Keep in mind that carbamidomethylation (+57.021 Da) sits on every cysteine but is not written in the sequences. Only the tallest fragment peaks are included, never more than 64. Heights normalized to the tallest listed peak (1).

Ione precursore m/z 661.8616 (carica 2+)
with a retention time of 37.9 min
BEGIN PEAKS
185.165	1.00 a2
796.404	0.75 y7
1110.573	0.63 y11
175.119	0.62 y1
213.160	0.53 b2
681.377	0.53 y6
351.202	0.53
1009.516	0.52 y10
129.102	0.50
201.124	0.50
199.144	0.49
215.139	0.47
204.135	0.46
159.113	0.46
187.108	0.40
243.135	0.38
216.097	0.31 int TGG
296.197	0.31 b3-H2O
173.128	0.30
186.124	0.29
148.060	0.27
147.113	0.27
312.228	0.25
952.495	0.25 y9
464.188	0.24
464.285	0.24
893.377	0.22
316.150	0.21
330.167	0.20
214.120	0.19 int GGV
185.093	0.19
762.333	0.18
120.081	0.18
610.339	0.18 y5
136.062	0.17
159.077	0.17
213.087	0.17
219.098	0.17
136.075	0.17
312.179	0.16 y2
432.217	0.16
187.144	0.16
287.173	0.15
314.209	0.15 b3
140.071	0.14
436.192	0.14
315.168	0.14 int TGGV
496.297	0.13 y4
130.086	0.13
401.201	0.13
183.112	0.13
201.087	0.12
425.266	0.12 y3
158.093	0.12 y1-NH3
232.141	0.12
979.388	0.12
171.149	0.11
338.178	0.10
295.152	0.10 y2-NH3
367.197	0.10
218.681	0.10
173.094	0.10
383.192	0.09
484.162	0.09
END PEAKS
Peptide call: VLTGGVDANALHR
Match probability: 0.99
Also possible: none found
Calculated mass: 1321.7102 Da | Precursor mass error: -1.2 ppm | Protein's organism: Proteus mirabilis | Observed mass: 1321.709 Da | Residues the ladder does not order: V1-L2, G5-V6

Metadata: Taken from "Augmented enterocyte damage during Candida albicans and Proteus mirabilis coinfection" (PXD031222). Species in the dataset: Candida albicans and Proteus mirabilis HI4320. Recorded for this sample: strain: HI4320; medium: KBM cell culture medium; treatment: none (unconditioned medium); time: 5 h. Digest: trypsin. The instrument was Q Exactive HF.